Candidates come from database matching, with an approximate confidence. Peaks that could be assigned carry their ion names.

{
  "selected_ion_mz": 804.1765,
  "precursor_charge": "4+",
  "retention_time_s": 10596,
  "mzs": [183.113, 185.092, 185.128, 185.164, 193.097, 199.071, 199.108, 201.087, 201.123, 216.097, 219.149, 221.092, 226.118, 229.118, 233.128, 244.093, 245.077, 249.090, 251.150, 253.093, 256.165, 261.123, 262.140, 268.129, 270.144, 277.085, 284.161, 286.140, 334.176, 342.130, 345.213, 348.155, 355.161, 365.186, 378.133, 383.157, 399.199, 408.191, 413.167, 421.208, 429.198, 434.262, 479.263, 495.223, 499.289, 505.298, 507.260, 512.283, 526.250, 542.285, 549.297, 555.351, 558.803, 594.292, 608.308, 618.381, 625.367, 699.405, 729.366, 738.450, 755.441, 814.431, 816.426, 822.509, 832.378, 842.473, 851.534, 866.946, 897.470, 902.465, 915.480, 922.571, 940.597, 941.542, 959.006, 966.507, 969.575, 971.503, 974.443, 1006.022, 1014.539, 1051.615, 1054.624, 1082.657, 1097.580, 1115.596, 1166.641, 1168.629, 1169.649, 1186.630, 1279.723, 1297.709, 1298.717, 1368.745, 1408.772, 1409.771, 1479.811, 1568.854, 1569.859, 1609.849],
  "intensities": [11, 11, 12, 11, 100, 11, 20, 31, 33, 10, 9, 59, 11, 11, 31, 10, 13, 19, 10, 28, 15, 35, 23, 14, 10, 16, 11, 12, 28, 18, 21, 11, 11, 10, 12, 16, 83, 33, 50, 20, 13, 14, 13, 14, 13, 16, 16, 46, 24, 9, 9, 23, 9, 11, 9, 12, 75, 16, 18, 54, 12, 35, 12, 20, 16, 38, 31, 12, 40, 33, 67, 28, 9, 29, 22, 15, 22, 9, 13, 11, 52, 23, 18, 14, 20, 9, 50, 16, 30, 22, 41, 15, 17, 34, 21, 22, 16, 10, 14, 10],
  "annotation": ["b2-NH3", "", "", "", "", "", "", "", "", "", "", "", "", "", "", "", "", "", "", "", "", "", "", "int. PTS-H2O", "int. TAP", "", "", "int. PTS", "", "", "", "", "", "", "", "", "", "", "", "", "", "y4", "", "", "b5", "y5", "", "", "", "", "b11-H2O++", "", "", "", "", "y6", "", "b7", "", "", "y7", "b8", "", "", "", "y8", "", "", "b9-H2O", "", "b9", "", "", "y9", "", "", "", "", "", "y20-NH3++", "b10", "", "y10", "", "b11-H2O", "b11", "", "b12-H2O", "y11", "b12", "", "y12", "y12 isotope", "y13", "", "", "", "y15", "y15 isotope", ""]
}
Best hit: KAGIESLDTVTAPTSSSSLAQDIVSHLASSIK [very high, 99%]
Chemical formula: C137H233N37O51; Theoretical neutral mass: 3212.6776 Da; Mass error: -0.2 ppm; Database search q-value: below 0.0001; From protein: Uncharacterized protein (CT0397, Q8KFD0); Position in protein: 321-352; Taxon: Chlorobaculum tepidum; Neutral mass: 3212.677 Da

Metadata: This sample is of Chlorobaculum tepidum TLS origin. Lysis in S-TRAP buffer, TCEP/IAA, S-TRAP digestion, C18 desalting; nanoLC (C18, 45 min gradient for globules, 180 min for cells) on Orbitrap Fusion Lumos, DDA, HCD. Experimental condition: material: whole cell lysate; time: 20 hours post incubation. Enzymatic digestion was performed using trypsin. MS2 fragmentation method: HCD.